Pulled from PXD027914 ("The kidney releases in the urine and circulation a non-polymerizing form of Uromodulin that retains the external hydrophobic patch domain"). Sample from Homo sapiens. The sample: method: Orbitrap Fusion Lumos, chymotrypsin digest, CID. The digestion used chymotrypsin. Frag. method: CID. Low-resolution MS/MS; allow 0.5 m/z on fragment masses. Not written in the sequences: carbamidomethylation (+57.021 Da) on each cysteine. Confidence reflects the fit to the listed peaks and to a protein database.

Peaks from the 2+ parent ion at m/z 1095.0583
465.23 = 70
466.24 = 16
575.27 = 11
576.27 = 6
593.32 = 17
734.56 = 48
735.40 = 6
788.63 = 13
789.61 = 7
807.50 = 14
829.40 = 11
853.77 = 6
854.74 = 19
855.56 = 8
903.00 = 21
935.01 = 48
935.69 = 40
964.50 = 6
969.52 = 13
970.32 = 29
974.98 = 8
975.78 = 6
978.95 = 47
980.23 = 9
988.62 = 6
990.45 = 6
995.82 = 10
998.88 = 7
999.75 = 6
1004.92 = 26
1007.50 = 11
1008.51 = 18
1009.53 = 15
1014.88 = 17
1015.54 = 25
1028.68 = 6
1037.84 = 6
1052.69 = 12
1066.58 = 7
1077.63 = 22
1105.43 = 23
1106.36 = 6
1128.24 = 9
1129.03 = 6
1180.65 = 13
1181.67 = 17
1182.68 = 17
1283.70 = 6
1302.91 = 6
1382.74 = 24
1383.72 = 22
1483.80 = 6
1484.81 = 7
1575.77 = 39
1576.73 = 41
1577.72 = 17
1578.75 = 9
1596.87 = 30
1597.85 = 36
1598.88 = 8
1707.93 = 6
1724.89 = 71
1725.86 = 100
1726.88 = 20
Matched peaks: y4+ 465.23 | y5+ 593.32 | y7+ 807.50 | y20++ 1037.84 | b13+ 1283.70 | b14+ 1382.74 | b15+ 1483.80 | b16+ 1596.87 | b17+ 1724.89 | y5-H2O+ 575.27 | y20-H2O++ 1028.68 | b11-H2O+ 1008.51 | b17-NH3+ 1707.93 | y4+ 13C 466.24 | b14+ 13C 1383.72 | b15+ 13C 1484.81 | b16+ 13C 1597.85
Suggested sequence: DVKLGALGGNTQEVTLQPGEY
Confidence in the match: 0.90
Mods: none
Molecular formula: C95H153N25O34
Monoisotopic mass: 2188.1012 Da
Error: +0.4 ppm
Bonds covered: 6 of 20
Species: Homo sapiens
Observed mass: 2188.102 Da